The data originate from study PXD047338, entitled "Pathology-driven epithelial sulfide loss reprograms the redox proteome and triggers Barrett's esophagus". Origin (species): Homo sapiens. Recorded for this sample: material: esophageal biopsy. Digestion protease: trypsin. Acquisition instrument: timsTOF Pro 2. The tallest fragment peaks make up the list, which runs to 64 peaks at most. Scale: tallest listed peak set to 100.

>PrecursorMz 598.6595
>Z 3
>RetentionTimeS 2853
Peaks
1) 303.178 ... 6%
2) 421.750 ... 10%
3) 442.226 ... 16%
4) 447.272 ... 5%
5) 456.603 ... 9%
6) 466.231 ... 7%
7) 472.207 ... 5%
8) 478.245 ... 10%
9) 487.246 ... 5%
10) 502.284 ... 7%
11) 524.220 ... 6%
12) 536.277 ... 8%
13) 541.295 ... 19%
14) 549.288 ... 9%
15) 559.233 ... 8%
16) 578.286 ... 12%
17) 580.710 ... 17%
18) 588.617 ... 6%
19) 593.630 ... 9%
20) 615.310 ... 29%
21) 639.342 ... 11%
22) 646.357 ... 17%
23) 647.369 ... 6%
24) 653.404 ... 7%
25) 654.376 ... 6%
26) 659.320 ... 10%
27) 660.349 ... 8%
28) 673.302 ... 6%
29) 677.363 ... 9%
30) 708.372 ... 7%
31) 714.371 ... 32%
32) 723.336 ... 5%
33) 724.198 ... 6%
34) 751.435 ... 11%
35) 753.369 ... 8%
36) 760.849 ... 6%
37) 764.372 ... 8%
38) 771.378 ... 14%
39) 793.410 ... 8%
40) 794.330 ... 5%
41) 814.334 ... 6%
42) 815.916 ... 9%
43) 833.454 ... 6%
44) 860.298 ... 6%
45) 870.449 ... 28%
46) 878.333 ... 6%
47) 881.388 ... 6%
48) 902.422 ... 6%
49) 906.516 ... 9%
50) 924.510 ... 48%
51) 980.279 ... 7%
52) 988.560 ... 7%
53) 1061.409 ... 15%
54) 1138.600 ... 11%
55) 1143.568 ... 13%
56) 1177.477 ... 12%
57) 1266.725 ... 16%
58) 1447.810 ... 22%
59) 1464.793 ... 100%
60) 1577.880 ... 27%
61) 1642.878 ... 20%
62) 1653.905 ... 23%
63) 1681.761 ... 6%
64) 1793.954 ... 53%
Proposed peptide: SEIPTKDVPIVHTETK
Certainty: firm, 99%
Modifications: none; Formula: C79H132N20O27; Mass error: -0.2 ppm; Bonds covered: 8 of 15; Observed mass: 1792.957 Da; Order taken from the database: S1-E2, P4-K6, P9-I10, T13-K16
Ion assignments:
478.245 → y4+
615.310 → y5+
714.371 → y6+
924.510 → y8+
1138.600 → y10+
1464.793 → y13+
1577.880 → y14+
771.378 → b7+
870.449 → b8+
753.369 → b7-H2O+
815.916 → b15-NH3++
1793.954 → precursor+
442.226 → int PTKD
541.295 → int PTKDV